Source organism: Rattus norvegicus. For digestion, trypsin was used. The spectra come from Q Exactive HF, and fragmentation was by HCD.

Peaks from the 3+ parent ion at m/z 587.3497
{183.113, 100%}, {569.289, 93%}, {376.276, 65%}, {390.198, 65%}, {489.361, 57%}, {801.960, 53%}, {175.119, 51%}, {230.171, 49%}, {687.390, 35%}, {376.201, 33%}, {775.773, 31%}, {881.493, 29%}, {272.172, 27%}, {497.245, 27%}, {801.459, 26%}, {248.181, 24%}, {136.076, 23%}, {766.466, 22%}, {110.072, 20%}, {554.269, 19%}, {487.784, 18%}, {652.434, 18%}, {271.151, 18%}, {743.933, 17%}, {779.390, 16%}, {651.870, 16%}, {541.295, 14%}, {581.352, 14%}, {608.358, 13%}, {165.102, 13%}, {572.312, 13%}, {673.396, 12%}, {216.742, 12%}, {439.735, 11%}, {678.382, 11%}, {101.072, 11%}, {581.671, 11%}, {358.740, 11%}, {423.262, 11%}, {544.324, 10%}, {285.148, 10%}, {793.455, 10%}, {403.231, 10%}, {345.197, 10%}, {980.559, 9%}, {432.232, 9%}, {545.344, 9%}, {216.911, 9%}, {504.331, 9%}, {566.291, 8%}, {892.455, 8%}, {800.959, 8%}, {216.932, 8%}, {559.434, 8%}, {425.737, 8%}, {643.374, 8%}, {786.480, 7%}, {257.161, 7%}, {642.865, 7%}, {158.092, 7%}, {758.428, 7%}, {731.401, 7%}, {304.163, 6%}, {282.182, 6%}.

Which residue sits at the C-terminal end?
Arginine [R].

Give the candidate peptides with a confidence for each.
(tmt)-K(tmt)EEELQSALVR
ID confidence: 0.99

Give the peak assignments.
[(101.072, "imm(Q)"), (158.092, "y1-NH3"), (175.119, "y1"), (230.171, "cleaved tag"), (257.161, "y2-NH3"), (358.740, "b2²⁺"), (423.262, "b3²⁺"), (487.784, "b4²⁺"), (544.324, "b5²⁺"), (545.344, "y5"), (559.434, "a1"), (581.352, "precursor-H2O³⁺"), (581.671, "precursor-NH3³⁺"), (608.358, "b6²⁺"), (642.865, "b7-H2O²⁺"), (651.870, "b7²⁺"), (673.396, "y6"), (678.382, "b8-H2O²⁺"), (687.390, "b8²⁺"), (743.933, "b9²⁺"), (786.480, "y7")]

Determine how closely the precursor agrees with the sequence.
The calculated value is m/z 587.3488, and the resulting error is +1.5 ppm.

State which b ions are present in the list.
b2, b3, b4, b5, b6, b7, b8 and b9.

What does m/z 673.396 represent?
The m/z 673.396 peak is y6, meaning the last 6 residues (QSALVR), charge 1+.

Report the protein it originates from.
Myosin heavy chain 14 (Myh14, A0A8I6A9A3), residues 1150 to 1160.